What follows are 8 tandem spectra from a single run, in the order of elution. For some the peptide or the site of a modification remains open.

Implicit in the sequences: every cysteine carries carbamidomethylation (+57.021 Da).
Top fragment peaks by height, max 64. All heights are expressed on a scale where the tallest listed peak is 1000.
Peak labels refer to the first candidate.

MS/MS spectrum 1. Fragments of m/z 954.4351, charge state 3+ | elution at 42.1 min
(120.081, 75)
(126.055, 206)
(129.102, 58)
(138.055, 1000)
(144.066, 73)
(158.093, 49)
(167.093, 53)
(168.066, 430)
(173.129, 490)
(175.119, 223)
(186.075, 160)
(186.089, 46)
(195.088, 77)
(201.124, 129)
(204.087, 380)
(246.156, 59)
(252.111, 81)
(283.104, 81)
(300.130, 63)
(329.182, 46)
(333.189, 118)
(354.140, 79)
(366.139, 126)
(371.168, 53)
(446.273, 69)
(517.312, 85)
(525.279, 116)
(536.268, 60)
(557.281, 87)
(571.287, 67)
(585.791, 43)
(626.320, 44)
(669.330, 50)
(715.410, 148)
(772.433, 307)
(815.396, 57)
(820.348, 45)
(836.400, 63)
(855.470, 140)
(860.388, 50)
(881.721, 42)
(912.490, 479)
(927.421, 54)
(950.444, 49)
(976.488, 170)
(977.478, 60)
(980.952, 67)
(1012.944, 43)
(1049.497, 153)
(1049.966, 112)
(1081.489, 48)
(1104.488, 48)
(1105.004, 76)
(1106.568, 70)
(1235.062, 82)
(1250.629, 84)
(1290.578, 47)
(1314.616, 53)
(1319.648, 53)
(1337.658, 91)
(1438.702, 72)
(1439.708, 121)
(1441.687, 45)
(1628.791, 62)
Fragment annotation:
y1 175.119
y2 246.156
y3 333.189
y4 446.273
y5 517.312
y7 715.410
y8 772.433
y10 976.488
y11²⁺ 557.281
y12²⁺ 585.791
y14 1314.616
y21²⁺ 1012.944
y22²⁺ 1081.489
b2 201.124
b3 329.182
b6 571.287
b8 836.400
b9 950.444
y1-NH3 158.093
y9-CH4SO 855.470
y10-CH4SO 912.490
y11-CH4SO²⁺ 525.279
y12-CH4SO 1106.568
y14-CH4SO 1250.629
y15-CH4SO 1337.658
y18-CH4SO 1628.791
y21-CH4SO²⁺ 980.952
a2 173.129
int GHG 252.111
int QGN 300.130
int QGNA 371.168
immonium F 120.081
Call: SIQGNAQHNSMGSFSGSGHGM(+15.99)GPTALSAR as its M+1 isotope [0.99]
Mods: oxidation on M21 | Chemical formula: C115H182N40O42S2 | From protein: Protein translocase subunit SecA (secA, Q73LG6) | Protein positions: 857-885

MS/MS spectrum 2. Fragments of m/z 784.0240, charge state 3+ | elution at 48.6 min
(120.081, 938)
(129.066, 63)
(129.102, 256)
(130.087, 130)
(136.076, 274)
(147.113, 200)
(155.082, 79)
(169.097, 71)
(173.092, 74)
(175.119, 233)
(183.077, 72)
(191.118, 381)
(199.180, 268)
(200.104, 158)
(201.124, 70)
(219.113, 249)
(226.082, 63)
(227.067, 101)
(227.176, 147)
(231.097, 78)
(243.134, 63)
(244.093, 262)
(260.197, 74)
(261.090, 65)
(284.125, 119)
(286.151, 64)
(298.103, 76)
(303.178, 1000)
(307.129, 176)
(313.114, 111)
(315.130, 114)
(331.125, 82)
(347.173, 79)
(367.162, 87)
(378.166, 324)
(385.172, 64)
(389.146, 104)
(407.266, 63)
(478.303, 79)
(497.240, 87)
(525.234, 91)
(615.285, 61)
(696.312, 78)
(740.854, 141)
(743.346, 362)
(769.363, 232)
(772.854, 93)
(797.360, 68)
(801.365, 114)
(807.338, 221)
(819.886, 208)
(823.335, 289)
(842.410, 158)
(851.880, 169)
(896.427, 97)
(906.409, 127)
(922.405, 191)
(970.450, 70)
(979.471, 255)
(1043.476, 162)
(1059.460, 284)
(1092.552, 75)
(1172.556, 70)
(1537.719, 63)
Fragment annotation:
y1 175.119
y2 303.178
y7 807.338
y8 906.409
y9 1043.476
y13²⁺ 772.854
y14²⁺ 801.365
y15²⁺ 851.880
b2 219.113
b3 347.173
y2-NH3 286.151
y5-CH4SO 615.285
y7-CH4SO 743.346
y8-CH4SO 842.410
y9-CH4SO 979.471
y10-CH4SO 1092.552
y13-CH4SO²⁺ 740.854
y14-CH4SO 1537.719
y14-CH4SO²⁺ 769.363
y15-CH4SO²⁺ 819.886
a2 191.118
int QDS-H2O 313.114
int AQD 315.130
int QDS 331.125
int PM(+31.99)Q 389.146
immonium F 120.081
Call: FAQDSVTGPM(+31.99)QLHVGANM(+15.99)DQR [0.85]; else none of these [0.15]
Mods: dioxidation on M10 and oxidation on M18 | Chemical formula: C96H152N30O35S2 | From protein: Flagellin (TDE_1475, Q73MN3) | Protein positions: 140-160

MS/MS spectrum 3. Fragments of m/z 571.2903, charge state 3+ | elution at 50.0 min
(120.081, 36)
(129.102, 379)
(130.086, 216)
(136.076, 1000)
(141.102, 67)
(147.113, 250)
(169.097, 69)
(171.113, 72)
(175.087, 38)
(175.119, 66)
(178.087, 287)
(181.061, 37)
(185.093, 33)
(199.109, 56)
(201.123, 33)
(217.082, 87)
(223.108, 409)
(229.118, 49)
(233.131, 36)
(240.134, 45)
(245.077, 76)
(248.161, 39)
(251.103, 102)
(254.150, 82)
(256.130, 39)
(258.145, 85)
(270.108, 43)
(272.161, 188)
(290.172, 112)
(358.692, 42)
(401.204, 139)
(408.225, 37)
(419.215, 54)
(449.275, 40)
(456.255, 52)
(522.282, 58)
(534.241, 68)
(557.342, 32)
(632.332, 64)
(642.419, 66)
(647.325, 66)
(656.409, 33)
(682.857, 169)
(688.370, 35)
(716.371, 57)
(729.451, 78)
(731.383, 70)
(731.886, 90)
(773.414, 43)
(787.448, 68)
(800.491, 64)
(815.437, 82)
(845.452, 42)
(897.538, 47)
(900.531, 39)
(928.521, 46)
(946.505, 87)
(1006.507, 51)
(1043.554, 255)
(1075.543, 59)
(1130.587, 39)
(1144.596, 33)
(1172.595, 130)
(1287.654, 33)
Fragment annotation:
y1 147.113
y2 290.172
y3 419.215
y4 534.241
y5 647.325
y8 1006.507
y10²⁺ 632.332
y11²⁺ 682.857
y12²⁺ 731.383
b2 251.103
y1-H2O 129.102
y1-NH3 130.086
y2-H2O 272.161
y3-H2O 401.204
y9-H2O 1144.596
a2 223.108
int PT-CO 171.113
int SP 185.093
int PT 199.109
int LD-CO 201.123
int DE-CO 217.082
int LD 229.118
int DE 245.077
int PTTR 456.255
int PTTRPY 716.371
immonium Y 136.076
y12²⁺ M+1 731.886
Call: YSPTTRPYVLDEE(+14.02)K [0.85]; else none of these [0.15]
Mods: methylation on E13 | Chemical formula: C77H118N18O26 | From protein: Oligopeptide/dipeptide ABC transporter, periplasmic peptide-binding protein, putative (TDE_0985, Q73P15) | Protein positions: 250-263

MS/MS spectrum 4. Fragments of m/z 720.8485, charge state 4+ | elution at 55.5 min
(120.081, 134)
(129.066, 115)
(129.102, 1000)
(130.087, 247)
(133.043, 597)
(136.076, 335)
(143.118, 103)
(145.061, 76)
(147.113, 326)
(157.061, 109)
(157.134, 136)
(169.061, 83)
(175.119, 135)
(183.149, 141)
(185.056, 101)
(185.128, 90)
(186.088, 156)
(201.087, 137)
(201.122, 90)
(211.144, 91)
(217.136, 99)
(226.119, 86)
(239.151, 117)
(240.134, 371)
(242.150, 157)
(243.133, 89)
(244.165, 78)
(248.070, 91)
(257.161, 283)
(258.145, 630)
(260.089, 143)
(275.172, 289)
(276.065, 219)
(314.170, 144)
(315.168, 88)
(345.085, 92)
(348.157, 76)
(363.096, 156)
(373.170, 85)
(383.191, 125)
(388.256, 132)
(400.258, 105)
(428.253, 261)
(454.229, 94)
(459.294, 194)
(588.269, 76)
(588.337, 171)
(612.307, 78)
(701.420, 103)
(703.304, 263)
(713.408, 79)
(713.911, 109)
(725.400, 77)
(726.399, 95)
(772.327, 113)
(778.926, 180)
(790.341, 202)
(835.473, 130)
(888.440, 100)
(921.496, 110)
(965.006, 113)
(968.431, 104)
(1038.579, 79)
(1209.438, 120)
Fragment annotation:
y1 147.113
y2 275.172
y3 388.256
y4 459.294
y5 588.337
y6 701.420
y12²⁺ 713.408
y13²⁺ 778.926
y14²⁺ 835.473
y16²⁺ 921.496
y17²⁺ 965.006
b2 258.145
b3 315.168
b4 428.253
b6 703.304
b7 790.341
y1-H2O 129.102
y1-NH3 130.087
y2-H2O 257.161
b2-H2O 240.134
b7-H2O 772.327
a4 400.258
int SGD 260.089
int IEA 314.170
int CDS-H2O 345.085
int CDS 363.096
int SGDL 373.170
immonium C(cam) 133.043
y12²⁺ M+1 713.911
Call: KEGICDSCSGDLMIRPDDKIEAIQK as its M+2 isotope [0.99]
Mods: only the fixed ones | Chemical formula: C118H200N34O43S3 | From protein: Adenylate kinase (adk, Q73NP0) | Protein positions: 141-165

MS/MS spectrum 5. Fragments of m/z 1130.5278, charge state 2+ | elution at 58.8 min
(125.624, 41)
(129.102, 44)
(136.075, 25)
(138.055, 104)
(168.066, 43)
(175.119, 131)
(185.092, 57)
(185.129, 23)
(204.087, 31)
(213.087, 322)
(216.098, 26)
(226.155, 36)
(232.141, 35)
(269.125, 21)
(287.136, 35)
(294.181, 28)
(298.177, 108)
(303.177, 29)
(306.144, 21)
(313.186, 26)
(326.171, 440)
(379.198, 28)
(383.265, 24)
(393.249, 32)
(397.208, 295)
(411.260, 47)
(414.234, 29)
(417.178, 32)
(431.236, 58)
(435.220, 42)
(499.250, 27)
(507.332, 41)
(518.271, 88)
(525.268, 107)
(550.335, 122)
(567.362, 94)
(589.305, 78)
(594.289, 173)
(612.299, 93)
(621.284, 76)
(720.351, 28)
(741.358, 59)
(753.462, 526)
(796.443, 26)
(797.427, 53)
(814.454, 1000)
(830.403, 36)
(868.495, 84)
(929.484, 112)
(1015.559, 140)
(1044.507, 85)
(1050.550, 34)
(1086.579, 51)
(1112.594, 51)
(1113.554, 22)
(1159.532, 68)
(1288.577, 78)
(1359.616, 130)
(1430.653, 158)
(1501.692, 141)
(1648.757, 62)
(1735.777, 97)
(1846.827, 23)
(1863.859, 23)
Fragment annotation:
y1 175.119
y2 232.141
y3 303.177
y5 431.236
y6 518.271
y7 589.305
y9 814.454
y10 929.484
y11 1044.507
y12 1159.532
y13 1288.577
y14 1359.616
y15 1430.653
y16 1501.692
y17 1648.757
y18 1735.777
y19 1863.859
b2 213.087
b3 326.171
b4 397.208
b5 525.268
b6 612.299
b8 830.403
y9-H2O 796.443
y9-NH3 797.427
y19-NH3 1846.827
b4-H2O 379.198
b6-H2O 594.289
b7-H2O 741.358
a2 185.092
a3 298.177
int IA 185.129
int QS 216.098
int PK 226.155
int AQS-H2O 269.125
int AQS 287.136
int SFA 306.144
int IAQ 313.186
Call: (+26.02)-ADIAQSFAAAEDDDPKASGAAGR [0.90]
Mods: an acetaldehyde adduct on the N-terminus | From protein: Cytoplasmic filament protein A (cfpA, Q73PF7) | Protein positions: 601-623

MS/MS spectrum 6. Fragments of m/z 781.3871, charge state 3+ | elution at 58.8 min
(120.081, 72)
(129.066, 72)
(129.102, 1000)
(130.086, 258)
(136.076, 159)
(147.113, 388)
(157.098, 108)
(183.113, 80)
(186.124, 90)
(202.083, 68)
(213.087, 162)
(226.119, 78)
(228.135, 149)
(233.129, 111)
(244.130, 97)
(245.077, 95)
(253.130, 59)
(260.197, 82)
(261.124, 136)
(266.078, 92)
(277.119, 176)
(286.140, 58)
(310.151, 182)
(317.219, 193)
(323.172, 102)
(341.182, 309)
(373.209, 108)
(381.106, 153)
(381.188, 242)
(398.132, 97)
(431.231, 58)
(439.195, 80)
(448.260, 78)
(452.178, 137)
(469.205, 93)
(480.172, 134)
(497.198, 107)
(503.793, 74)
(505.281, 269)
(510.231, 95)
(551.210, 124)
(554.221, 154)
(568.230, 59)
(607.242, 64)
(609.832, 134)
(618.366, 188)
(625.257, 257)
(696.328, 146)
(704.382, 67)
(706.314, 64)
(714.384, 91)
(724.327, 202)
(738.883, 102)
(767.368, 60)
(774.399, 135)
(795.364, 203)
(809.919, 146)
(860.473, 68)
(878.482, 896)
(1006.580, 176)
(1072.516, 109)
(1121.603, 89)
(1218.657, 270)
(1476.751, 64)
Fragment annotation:
y1 147.113
y2 260.197
y3 317.219
y4 448.260
y5 505.281
y6 618.366
y8 878.482
y9 1006.580
y9²⁺ 503.793
y10 1121.603
y11 1218.657
y11²⁺ 609.832
y14 1476.751
y14²⁺ 738.883
y15²⁺ 774.399
y16²⁺ 809.919
b2 129.066
b3 228.135
b4 381.188
b5 510.231
b6 625.257
b7 724.327
b8 795.364
y1-H2O 129.102
y1-NH3 130.086
y4-NH3 431.231
b6-H2O 607.242
b7-H2O 706.314
a7 696.328
a8 767.368
int GV 157.098
int SN 202.083
int PD 213.087
int PY-CO 233.129
int DK 244.130
int ED 245.077
int VH(+15.99) 253.130
int PY 261.124
int DVA 286.140
int GVH(+15.99) 310.151
int PDK 341.182
int H(+15.99)ED 398.132
int GVH(+15.99)E 439.195
int VH(+15.99)ED 497.198
int PDKPYL 714.384
immonium Y 136.076
Call: AGVH(+15.99)EDVAAGSNPDKPYLGMGLK [0.70]; else none of these [0.30]

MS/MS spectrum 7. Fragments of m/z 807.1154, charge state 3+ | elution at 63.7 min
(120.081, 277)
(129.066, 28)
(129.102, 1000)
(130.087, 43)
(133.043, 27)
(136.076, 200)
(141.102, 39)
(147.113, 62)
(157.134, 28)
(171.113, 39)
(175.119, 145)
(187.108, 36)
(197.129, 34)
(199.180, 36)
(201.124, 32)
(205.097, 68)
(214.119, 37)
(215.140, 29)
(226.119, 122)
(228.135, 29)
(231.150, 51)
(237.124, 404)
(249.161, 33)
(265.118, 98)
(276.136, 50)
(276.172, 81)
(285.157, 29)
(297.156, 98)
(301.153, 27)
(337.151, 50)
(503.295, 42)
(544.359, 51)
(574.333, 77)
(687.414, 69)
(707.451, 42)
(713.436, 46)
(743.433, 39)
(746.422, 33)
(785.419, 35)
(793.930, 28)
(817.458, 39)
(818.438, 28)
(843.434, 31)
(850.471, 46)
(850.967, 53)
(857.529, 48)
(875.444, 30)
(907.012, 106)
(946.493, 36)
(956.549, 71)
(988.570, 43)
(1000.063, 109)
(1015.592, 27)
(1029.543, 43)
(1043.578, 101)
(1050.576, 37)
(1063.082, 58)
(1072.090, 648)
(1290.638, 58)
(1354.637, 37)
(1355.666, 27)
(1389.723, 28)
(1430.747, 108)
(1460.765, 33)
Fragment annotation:
y1 175.119
y5 503.295
y6 574.333
y7 687.414
y9 857.529
y11 1015.592
y15 1430.747
y16²⁺ 793.930
y17²⁺ 850.471
y18²⁺ 907.012
y19²⁺ 956.549
y20²⁺ 1000.063
y21²⁺ 1043.578
y22²⁺ 1072.090
b2 276.172
b14 1460.765
y16-NH3²⁺ 785.419
y22-H2O²⁺ 1063.082
immonium F 120.081
immonium C(cam) 133.043
y17²⁺ M+1 850.967
Call: FKGSSVLLRPACSGTGIIAGGTIR as its M+1 isotope [0.99]
Mods: only the fixed ones | Chemical formula: C105H180N32O31S | From protein: Small ribosomal subunit protein uS5 (rpsE, Q73PL5) | Protein positions: 96-119

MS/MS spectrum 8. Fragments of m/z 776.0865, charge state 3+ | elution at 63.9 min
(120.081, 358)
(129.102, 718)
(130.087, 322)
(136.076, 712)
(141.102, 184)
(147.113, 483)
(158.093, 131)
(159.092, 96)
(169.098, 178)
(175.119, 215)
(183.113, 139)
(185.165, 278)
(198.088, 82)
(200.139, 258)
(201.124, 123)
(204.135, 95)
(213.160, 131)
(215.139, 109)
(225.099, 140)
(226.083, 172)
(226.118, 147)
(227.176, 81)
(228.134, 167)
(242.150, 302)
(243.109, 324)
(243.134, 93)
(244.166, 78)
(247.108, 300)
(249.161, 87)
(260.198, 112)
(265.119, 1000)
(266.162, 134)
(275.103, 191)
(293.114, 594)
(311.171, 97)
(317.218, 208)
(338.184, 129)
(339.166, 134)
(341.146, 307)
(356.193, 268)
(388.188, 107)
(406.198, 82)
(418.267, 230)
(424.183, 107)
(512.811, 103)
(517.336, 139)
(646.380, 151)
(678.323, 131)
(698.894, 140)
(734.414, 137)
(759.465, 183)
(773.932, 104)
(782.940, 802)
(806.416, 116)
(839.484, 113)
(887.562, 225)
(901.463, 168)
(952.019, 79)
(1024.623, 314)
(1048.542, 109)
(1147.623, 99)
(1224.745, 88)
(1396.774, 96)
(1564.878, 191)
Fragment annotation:
y1 147.113
y2 260.198
y3 317.218
y4 418.267
y5 517.336
y6 646.380
y7 759.465
y8 887.562
y9 1024.623
y9²⁺ 512.811
y11 1224.745
y13 1396.774
y13²⁺ 698.894
y14²⁺ 734.414
y15 1564.878
y15²⁺ 782.940
y16²⁺ 839.484
b2 293.114
b3 406.198
y1-H2O 129.102
y1-NH3 130.087
y4-NH3²⁺ 201.124
y15-H2O²⁺ 773.932
y18-NH3²⁺ 952.019
b2-H2O 275.103
b3-H2O 388.188
a2 265.119
int PA-CO 141.102
int PA 169.098
int NL-CO 200.139
int IE-CO 215.139
int PAG 226.118
int NL 228.134
int IQ 242.150
int QN 243.109
int IE 243.134
int HK 266.162
int TVH 338.184
int PAGD 341.146
int IQN 356.193
immonium Y 136.076
Call: EYIQNLPAGDTVHKIEVTGLK as its M+1 isotope [0.85]; else EYIQN(+0.98)LPAGDTVHKIEVTGLK [0.10]
Mods: none | Chemical formula: C104H169N27O33 | From protein: Conserved domain protein (TDE_2737, Q73J39) | Protein positions: 62-82

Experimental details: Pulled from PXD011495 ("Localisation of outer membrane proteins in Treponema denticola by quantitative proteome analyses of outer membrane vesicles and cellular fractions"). Sampled organism(s): Treponema denticola ATCC 35405. The sample: strain: ATCC 35405. Digestion was done with trypsin. Spectra were recorded on Q Exactive using HCD fragmentation.